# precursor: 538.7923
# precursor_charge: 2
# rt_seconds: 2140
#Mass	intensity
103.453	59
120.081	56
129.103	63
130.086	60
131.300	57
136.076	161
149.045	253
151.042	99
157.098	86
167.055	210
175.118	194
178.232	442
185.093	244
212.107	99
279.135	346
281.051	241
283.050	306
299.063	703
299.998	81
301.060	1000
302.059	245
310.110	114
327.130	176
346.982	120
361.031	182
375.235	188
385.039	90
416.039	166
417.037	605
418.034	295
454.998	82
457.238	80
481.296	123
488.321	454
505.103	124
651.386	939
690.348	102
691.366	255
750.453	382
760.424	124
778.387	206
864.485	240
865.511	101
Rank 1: DPNVYLSIR
Probability: 0.99
PTMs: none; Explained intensity: 29%; Bond coverage: 6 of 8; Order taken from the database: D1-P2, S7-I8
Fragment assignments: imm Y = 136.076, y1 = 175.118, a2 = 185.093, b3 = 327.130, y3 = 375.235, y4 = 488.321, y5 = 651.386, y6 = 750.453, y7 = 864.485

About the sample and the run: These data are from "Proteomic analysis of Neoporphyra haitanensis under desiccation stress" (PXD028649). The origin of the sample is Pyropia haitanensis. Experimental condition: material: thalli; treatment: hydrated (control). The digest was prepared with trypsin. How were the spectra acquired? On Orbitrap Fusion Lumos, using HCD.